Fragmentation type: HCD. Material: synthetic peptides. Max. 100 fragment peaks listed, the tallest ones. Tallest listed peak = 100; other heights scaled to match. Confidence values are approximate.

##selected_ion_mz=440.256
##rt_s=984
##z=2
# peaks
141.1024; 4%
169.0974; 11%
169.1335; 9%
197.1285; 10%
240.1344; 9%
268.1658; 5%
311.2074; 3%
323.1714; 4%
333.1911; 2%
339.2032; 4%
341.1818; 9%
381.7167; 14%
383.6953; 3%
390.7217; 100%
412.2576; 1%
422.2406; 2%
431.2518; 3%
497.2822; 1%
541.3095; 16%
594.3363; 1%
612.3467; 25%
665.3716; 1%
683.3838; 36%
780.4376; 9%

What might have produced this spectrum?
VPAATPAPR, almost certain, 99%

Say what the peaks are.
390.7217 y8++
683.3838 y7
612.3467 y6
541.3095 y5
381.7167 y8-H2O++
169.0974 internal PA
197.1285 b2
780.4376 y8
240.1344 internal PAA
169.1335 a2
341.1818 internal PAAT
268.1658 b3
141.1024 internal PA-CO
339.2032 b4
431.2518 p-H2O++
311.2074 a4
422.2406 b5-H2O
333.1911 y7-H2O++
594.3363 y6-H2O
665.3716 y7-H2O

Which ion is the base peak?
Ion y8++ is the peak at m/z 390.7217: the last 8 residues (PAATPAPR), charge 2+.

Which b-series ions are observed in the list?
b2, b3 and b4.